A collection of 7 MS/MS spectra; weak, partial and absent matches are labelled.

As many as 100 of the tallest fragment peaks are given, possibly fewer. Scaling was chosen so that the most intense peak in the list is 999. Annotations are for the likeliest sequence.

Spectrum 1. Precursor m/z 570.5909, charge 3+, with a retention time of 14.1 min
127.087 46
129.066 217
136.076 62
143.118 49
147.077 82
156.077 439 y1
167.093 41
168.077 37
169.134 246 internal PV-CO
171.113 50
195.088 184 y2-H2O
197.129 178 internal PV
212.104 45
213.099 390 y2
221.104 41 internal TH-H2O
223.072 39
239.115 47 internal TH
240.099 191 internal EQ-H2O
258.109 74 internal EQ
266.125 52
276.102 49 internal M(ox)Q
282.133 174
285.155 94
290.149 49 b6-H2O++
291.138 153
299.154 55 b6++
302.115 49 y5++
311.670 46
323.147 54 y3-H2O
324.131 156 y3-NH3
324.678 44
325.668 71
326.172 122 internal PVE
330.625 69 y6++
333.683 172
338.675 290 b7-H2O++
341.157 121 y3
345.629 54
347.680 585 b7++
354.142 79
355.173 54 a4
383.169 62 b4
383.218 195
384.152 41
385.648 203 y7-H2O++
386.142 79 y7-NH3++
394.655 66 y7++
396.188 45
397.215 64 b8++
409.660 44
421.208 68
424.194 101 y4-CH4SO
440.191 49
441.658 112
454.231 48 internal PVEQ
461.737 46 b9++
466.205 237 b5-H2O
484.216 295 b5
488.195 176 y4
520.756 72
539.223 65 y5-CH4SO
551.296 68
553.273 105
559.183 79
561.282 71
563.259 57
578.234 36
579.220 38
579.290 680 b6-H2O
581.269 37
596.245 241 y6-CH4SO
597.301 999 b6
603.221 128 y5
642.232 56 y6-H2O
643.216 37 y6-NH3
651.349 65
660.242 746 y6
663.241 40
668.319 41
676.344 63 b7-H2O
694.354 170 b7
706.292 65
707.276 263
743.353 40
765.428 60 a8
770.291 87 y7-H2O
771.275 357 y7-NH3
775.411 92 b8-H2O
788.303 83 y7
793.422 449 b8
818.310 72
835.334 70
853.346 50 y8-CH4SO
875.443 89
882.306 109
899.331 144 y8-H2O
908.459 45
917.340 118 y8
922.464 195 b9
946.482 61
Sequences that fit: {"SGTHTLPVEQGDM(ox)QGH": "near certain"}
Calculated mass: 1708.7475 Da
Share of listed intensity explained: 72%
From protein: Alpha-2-macroglobulin (A2M, Q7SIH1)
Residues: 508-523
Organism: Bos taurus
Order not shown by the fragments: S1-H4

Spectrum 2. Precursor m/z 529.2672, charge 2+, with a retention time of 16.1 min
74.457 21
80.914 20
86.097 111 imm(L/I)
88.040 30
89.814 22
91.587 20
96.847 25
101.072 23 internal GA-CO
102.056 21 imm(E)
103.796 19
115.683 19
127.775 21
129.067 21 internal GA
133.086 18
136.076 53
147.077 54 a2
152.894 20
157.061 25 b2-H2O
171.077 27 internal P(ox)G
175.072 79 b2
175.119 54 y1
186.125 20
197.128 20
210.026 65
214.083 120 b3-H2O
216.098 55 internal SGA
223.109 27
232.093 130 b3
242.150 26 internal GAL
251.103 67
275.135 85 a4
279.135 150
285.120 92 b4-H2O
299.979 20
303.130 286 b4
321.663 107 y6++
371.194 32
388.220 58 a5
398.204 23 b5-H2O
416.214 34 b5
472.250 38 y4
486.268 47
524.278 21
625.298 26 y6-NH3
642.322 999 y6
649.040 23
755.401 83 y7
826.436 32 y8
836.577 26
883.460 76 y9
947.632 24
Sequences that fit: {"SSGALP(ox)GPAER": "likely"}

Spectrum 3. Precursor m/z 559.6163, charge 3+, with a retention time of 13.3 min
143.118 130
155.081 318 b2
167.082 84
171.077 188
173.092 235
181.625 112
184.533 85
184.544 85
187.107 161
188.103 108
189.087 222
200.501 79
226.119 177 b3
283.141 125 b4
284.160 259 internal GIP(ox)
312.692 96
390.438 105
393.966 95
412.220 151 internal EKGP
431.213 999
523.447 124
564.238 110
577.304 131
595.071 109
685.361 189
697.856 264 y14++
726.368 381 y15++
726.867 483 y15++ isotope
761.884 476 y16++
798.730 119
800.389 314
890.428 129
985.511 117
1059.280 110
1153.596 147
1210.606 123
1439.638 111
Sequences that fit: {"GPAGPNGIP(ox)GEKGPAGER": "long shot"}

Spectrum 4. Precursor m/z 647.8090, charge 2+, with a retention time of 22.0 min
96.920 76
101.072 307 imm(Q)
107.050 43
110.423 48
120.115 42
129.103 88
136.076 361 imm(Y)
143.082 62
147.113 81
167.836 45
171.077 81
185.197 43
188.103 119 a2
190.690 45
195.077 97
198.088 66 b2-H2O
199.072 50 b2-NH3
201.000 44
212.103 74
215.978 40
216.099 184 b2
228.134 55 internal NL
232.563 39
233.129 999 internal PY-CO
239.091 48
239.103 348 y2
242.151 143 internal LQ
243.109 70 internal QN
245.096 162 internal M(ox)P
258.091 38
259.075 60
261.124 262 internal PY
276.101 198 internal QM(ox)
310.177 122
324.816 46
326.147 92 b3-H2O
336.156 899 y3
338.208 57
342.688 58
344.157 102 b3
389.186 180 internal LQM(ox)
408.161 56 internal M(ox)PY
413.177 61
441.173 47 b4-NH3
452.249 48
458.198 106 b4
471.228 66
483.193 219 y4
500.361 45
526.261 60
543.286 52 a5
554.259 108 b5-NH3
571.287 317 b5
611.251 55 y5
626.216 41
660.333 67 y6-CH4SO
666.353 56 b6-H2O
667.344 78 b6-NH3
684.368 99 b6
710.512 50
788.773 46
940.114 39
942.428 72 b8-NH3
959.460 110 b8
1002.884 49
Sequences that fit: {"NTQNLLQM(ox)PYG": "near certain"}
Calculated mass: 1293.6023 Da
Share of listed intensity explained: 76%
Order not shown by the fragments: N1-T2, Y10-G11

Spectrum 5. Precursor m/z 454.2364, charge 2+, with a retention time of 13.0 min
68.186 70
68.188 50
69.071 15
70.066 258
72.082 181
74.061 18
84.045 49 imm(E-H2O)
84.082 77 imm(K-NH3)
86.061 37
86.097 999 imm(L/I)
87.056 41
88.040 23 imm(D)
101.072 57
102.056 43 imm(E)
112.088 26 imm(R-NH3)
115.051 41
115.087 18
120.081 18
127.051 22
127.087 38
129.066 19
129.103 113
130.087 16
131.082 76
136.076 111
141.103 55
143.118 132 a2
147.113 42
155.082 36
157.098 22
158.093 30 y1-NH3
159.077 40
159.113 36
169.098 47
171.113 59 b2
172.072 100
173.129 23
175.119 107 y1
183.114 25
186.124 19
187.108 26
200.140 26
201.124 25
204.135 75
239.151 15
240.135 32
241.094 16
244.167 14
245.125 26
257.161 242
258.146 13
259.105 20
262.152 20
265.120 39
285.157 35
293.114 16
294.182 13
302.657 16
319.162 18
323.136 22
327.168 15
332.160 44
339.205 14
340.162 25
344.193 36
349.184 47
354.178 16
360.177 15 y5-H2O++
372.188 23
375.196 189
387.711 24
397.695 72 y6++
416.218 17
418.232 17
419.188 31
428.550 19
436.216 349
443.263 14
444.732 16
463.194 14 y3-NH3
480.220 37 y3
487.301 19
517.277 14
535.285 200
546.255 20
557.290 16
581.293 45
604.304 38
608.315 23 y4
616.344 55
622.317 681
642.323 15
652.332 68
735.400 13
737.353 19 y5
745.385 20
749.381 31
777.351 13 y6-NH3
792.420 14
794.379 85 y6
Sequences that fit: {"IGEKW(kyn)DR": "likely"}

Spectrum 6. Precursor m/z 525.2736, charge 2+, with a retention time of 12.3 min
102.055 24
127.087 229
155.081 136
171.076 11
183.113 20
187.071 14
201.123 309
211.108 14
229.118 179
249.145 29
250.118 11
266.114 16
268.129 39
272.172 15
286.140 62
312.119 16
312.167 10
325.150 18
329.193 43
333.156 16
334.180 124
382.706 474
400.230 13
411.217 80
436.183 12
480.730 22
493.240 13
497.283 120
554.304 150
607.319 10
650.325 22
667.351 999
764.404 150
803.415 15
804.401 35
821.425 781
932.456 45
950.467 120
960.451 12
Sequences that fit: unidentified

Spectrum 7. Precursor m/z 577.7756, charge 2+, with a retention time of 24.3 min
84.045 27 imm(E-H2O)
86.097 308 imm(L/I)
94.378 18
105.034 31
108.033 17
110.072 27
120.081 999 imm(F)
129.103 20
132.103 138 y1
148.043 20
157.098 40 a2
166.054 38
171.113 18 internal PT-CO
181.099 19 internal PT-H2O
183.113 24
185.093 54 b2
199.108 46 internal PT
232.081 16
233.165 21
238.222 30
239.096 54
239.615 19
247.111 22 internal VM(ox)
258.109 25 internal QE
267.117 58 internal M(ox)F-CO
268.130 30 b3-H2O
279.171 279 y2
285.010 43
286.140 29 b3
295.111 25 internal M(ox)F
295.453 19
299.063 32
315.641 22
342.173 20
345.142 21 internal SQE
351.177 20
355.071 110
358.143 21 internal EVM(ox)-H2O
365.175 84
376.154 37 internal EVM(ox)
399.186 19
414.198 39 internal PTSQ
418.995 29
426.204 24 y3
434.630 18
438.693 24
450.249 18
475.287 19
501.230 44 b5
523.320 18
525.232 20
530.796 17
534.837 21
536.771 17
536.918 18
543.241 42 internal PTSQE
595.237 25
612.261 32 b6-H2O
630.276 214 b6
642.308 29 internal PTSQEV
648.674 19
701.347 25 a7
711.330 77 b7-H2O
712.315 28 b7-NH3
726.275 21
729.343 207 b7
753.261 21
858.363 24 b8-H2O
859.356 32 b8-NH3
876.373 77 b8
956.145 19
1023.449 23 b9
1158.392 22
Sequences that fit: {"SPTSQEVM(ox)FL": "near certain"}
Calculated mass: 1153.5325 Da
Share of listed intensity explained: 75%
From protein: Alpha-2-macroglobulin (A2M, Q7SIH1)
Residues: 94-103
Organism: Bos taurus
Order not shown by the fragments: S1-P2, S4-Q5

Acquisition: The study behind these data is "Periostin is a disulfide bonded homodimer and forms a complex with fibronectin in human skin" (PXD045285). Sample origin: Homo sapiens. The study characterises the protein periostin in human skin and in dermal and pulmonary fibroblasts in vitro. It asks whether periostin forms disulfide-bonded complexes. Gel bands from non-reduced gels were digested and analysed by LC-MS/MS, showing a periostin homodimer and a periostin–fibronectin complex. The proteins had been digested by trypsin. The measurements used Orbitrap Eclipse as the mass spectrometer and HCD for fragmentation.